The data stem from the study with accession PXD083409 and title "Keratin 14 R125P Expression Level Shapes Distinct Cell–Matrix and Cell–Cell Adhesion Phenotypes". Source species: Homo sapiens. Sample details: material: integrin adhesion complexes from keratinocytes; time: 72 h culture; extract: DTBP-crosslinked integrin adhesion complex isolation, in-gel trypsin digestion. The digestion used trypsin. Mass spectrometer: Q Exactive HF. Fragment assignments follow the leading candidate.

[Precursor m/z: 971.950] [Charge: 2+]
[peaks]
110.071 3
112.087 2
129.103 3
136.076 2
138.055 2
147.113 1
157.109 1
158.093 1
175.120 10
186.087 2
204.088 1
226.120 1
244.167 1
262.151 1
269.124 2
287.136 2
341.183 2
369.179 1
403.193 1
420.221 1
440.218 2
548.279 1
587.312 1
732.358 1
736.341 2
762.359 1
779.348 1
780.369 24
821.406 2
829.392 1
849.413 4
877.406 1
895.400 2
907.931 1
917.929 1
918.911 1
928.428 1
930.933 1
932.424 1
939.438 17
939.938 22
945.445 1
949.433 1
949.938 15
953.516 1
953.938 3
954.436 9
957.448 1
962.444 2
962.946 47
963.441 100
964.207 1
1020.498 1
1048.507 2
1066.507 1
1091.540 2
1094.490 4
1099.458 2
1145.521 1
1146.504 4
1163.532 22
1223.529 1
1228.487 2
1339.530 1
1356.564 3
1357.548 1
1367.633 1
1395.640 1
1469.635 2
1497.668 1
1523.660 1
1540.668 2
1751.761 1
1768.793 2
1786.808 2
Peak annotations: {"175.120": "y1 +R", "262.151": "y2 +S", "420.221": "y4 +GT", "548.279": "y5 +Q", "780.369": "y7 +TM", "895.400": "y8 +D", "1094.490": "y10 +AQ", "779.348": "y14 2+", "907.931": "y17 2+ +GTV", "186.087": "b2 +QG", "287.136": "b3 +T", "849.413": "b8", "1048.507": "b10 +AQ", "1163.532": "b11 +D", "1395.640": "b13 +TM", "1523.660": "b14 +Q", "1768.793": "b17 +GTS", "157.109": "y1-H2O", "403.193": "y4-NH3", "762.359": "y7-H2O", "1228.487": "y11-NH3", "1356.564": "y12-NH3", "1469.635": "y13-NH3", "1540.668": "y14-NH3", "269.124": "b3-H2O", "369.179": "b4-NH3", "440.218": "b5-NH3", "1145.521": "b11-H2O", "1146.504": "b11-NH3", "1751.761": "b17-NH3", "158.093": "a2", "1367.633": "a13", "962.946": "parent-H2O 2+", "963.441": "parent-NH3 2+", "112.087": "imm R-NH3"}
Best candidate: QGTVALQEAQDTMQGTSR with a sodium ion in place of a proton (+21.982 Da); the site is not settled (0.90)
Neutral mass: 1941.885 Da